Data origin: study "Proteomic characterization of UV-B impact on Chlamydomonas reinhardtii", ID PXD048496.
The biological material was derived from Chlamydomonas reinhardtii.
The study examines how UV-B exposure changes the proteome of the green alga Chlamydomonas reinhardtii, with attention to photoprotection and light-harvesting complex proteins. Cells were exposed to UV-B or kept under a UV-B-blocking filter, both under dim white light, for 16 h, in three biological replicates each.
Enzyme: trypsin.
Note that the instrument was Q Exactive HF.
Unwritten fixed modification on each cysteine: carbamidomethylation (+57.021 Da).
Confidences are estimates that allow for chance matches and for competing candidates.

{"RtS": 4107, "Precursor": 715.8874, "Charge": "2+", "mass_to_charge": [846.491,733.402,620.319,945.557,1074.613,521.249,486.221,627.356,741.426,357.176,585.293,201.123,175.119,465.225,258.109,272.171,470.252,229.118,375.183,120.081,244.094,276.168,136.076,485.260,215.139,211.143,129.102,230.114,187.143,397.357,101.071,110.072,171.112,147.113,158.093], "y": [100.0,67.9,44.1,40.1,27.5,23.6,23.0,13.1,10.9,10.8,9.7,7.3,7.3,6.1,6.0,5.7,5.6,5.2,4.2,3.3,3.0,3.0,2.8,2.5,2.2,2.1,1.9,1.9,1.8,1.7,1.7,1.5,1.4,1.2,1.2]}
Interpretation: DIQEVLLVGGMTR - 0.99
Mods: none; Chemical formula: C61H107N17O20S; Theoretical neutral mass: 1429.7599 Da; Bond coverage: 9 of 12
Ion assignments: 101.07 [Imm-Q], 158.09 [y1-17], 175.12 [y1], 201.12 [a2], 229.12 [b2], 230.11 [QE-28 internal], 258.11 [QE internal], 276.17 [y2], 357.18 [b3], 486.22 [b4], 521.25 [y5], 585.29 [b5], 620.32 [y6], 733.40 [y7], 846.49 [y8], 945.56 [y9], 1074.61 [y10]